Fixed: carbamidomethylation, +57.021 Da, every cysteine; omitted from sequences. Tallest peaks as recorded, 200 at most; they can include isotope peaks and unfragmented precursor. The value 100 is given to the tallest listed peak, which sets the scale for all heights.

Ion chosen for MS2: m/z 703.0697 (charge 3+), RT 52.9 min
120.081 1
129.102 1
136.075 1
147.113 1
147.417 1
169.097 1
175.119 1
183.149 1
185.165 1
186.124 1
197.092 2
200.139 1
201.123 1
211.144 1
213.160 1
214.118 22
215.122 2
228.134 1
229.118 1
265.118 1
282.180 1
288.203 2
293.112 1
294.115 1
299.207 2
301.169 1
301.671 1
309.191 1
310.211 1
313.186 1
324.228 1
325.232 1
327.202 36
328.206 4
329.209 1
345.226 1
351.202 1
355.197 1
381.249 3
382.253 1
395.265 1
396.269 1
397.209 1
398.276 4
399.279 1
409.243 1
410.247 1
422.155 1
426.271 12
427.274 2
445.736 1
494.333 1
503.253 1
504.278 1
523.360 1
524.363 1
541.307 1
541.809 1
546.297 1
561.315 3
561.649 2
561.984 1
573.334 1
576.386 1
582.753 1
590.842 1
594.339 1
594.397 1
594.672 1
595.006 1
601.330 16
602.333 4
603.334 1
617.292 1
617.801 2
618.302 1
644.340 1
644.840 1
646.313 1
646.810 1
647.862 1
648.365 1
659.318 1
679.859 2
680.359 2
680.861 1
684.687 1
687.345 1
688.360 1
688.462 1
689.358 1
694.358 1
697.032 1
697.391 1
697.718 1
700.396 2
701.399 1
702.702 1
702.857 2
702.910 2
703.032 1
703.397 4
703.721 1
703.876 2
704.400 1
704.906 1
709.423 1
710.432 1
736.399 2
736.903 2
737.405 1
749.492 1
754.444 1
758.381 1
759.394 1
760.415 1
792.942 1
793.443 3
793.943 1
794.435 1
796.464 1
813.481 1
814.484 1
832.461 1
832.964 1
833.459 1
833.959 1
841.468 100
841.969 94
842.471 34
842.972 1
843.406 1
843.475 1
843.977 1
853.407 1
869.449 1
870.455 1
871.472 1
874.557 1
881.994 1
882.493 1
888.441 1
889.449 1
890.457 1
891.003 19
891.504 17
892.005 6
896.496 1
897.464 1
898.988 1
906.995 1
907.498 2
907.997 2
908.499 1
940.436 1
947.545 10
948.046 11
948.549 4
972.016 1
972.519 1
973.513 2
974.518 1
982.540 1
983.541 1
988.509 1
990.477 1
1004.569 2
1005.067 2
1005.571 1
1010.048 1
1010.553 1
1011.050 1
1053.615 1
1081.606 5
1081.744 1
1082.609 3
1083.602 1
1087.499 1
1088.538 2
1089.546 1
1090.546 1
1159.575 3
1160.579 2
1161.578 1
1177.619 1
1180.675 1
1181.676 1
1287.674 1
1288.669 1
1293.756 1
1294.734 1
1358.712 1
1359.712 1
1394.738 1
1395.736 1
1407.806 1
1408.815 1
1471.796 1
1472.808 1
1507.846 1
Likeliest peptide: VNIVPLIAKADCLVPSEIR
Confidence: 0.99
Elemental formula: C94H163N25O27S
Theoretical neutral mass: 2106.1871 Da
Mass error: +0.1 ppm
Ion assignments: 175.119 is y1, 183.149 is internal PL-CO, 185.165 is internal IV-CO, 186.124 is a2, 197.092 is b2-NH3, 200.139 is internal AK, 211.144 is internal PL, 213.160 is internal IV, 214.118 is b2, 215.122 is b2 iso1, 228.134 is internal NI, 288.203 is y2, 299.207 is a3, 301.169 is y5 2+, 301.671 is y5 2+ iso1, 309.191 is b3-H2O, 310.211 is internal IVP, 324.228 is internal PLI, 325.232 is internal PLI iso1, 327.202 is b3, 328.206 is b3 iso1, 329.209 is b3 iso2, 395.265 is internal PLIA, 396.269 is internal PLIA iso1, 398.276 is a4, 399.279 is a4 iso1, 409.243 is b4-NH3, 410.247 is b4-NH3 iso1, 426.271 is b4, 427.274 is b4 iso1, 504.278 is y4, 523.360 is internal PLIAK, 524.363 is internal PLIAK iso1, 594.339 is y16 3+, 594.397 is internal PLIAKA, 594.672 is y16 3+ iso1, 595.006 is y16 3+ iso2, 601.330 is y5, 602.333 is y5 iso1, 603.334 is y5 iso2, 644.340 is y11 2+, 644.840 is y11 2+ iso1, 647.862 is b12 2+, 648.365 is b12 2+ iso1, 679.859 is y12 2+, 680.359 is y12 2+ iso1, 680.861 is y12 2+ iso2, 697.391 is parent-NH3 3+, 700.396 is y6, 701.399 is y6 iso1, 736.399 is y13 2+, 736.903 is y13 2+ iso1, 737.405 is y13 2+ iso2, 749.492 is b7, 792.942 is y14 2+, 813.481 is y7, 814.484 is y7 iso1, 832.461 is y15-H2O 2+, 832.964 is y15-H2O 2+ iso1, 833.459 is y15-H2O 2+ iso2, 833.959 is y15-H2O 2+ iso3, 841.468 is y15 2+, 841.969 is y15 2+ iso1, 842.471 is y15 2+ iso2, 842.972 is y15 2+ iso3, 881.994 is y16-H2O 2+, 882.493 is y16-H2O 2+ iso1, 891.003 is y16 2+, 891.504 is y16 2+ iso1, 892.005 is y16 2+ iso2, 947.545 is y17 2+, 948.046 is y17 2+ iso1, 948.549 is y17 2+ iso2, 973.513 is y8, 974.518 is y8 iso1, 1004.569 is y18 2+, 1005.067 is y18 2+ iso1, 1005.571 is y18 2+ iso2, 1088.538 is y9, 1089.546 is y9 iso1, 1090.546 is y9 iso2, 1159.575 is y10, 1160.579 is y10 iso1, 1161.578 is y10 iso2, 1287.674 is y11, 1288.669 is y11 iso1, 1358.712 is y12, 1359.712 is y12 iso1, 1407.806 is b13, 1408.815 is b13 iso1, 1471.796 is y13, 1472.808 is y13 iso1

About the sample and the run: Experimental condition: run type: standard. The spectra were recorded with HCD fragmentation. These are synthetic peptides, not a digest.